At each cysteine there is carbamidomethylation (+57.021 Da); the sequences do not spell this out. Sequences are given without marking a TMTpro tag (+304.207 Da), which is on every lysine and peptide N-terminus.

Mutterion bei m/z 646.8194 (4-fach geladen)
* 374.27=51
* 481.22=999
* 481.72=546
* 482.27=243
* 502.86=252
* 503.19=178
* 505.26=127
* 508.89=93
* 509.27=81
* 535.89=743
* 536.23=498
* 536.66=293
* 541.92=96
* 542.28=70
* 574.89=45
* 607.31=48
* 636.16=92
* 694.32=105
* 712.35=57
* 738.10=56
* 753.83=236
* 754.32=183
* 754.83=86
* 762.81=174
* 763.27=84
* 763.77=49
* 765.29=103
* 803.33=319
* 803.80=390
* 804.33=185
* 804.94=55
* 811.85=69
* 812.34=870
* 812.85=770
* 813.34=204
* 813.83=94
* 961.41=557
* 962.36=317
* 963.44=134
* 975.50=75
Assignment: DSFHLDEQFTVPVEMMQAR
Posterior probability: 90%
Alternatives: none found
Formula: C107[13C]7H175N27[15N]2O35S2
Calculated mass: 2583.2422 Da
Explained intensity: 41%
Residues whose order the peaks leave open: D1-E7, Q8-F9, P12-V13, Q17-R19
Explained peaks: y8++ = 481.22, b11++ = 812.34, y8+ = 961.41, b11-H2O++ = 803.33, y8+ M+1 = 962.36, b10-H2O++ = 753.83, b10++ = 762.81, y4+ = 505.26, y6+ = 765.29, y5+ = 636.16, b9++ = 712.35, y3+ = 374.27, b7++ = 574.89

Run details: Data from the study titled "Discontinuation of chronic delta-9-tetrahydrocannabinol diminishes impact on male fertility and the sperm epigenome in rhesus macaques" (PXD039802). Derived from Macaca mulatta. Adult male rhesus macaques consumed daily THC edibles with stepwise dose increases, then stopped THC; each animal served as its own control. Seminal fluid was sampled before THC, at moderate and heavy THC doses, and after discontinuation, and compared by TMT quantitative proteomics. Proteins were digested with trypsin. Recorded on Orbitrap Fusion. MS2 resolution: low (0.5 m/z tolerance).